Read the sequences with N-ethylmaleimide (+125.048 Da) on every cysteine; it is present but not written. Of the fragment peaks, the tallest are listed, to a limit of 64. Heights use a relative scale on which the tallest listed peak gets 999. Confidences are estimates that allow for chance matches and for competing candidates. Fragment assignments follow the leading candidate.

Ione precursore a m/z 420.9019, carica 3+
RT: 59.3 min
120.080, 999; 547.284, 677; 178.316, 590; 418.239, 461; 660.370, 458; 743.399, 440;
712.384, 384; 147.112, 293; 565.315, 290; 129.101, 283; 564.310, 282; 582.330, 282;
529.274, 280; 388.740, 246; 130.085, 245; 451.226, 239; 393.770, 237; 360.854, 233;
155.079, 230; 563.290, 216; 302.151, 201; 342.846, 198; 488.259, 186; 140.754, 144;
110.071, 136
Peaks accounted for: [(147.112, "y1"), (418.239, "y3"), (547.284, "y4"), (660.370, "y5"), (582.330, "y10^2+"), (155.079, "b2"), (302.151, "b3"), (488.259, "b5"), (129.101, "y1-18"), (130.085, "y1-17"), (529.274, "y4-18"), (120.080, "immonium F")]
Likeliest peptide: PGFVSLLEDRK
Assignment confidence: 0.99
Modifications: none
Calculated monoisotopic mass: 1259.6874 Da
Mass error: -2.8 ppm
Share of listed intensity explained: 56%
Precursor neutral mass: 1259.684 Da
Residues the ladder does not order: V4-S5, D9-R10

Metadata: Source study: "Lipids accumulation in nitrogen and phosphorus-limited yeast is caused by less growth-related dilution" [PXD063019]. Organisms in this study: Yarrowia lipolytica and Rhodotorula toruloides. Experimental condition: strain: IFO0880; material: cells; method: label-free data-dependent acquisition, Orbitrap Fusion Lumos. Digestion: trypsin. Method used for fragmentation: HCD.